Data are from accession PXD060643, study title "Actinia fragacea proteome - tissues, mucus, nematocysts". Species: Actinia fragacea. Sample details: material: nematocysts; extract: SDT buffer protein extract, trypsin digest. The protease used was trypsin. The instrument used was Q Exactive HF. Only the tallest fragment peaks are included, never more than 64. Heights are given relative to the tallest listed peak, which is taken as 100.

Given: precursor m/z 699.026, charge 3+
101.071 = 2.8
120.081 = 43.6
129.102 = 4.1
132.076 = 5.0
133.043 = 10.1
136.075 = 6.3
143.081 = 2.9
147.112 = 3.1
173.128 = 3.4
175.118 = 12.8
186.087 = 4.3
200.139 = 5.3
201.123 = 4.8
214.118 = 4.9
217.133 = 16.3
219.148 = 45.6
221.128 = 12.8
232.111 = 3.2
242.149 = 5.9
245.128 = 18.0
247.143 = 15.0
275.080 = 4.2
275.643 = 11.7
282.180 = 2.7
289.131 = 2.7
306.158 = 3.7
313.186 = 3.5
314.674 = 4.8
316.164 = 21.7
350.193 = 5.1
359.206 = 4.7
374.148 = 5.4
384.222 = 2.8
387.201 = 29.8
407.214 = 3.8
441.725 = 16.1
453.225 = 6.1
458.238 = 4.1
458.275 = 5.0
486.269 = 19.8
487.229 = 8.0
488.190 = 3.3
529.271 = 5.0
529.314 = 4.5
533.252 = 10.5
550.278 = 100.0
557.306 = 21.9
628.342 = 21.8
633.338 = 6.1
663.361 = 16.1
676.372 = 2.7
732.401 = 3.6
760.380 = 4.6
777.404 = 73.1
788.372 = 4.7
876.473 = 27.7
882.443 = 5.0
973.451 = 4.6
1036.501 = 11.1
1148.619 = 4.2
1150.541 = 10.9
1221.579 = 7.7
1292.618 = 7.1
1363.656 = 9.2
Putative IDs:
1) FVPFAAVAAANC(cam)VNIPFMR (0.99)
Modifications: carbamidomethylation on C12; Elemental formula: C97H147N25O23S2; Calculated mass: 2094.0543 Da; Bond coverage: 14 of 18; Protein match: Sidoreflexin (LOC116303455, A0A6P8IP94); Position in protein: 181-199; Neutral mass: 2094.056 Da
Peak labels:
F immonium	120.08
C(cam) immonium	133.04
int. AA	143.08
y1+	175.12
int. AN	186.09
int. VN	214.12
int. PF-CO	217.13
a2+	219.15
int. AAV	242.15
int. PF	245.13
b2+	247.14
int. NC(cam)	275.08
y4++	275.64
y2-NH3+	289.13
y2+	306.16
int. AAVA	313.19
int. PFA	316.16
int. NC(cam)V	374.15
int. PFAA	387.20
y3+	453.23
int. PFAAV	486.27
int. C(cam)VNI	487.23
int. NC(cam)VN	488.19
y4-NH3+	533.25
y4+	550.28
int. PFAAVA	557.31
b6+	633.34
y5+	663.36
b7+	732.40
y6-NH3+	760.38
y6+	777.40
y7+	876.47
y8+	1036.50
y9+	1150.54
y10+	1221.58
y11+	1292.62
y12+	1363.66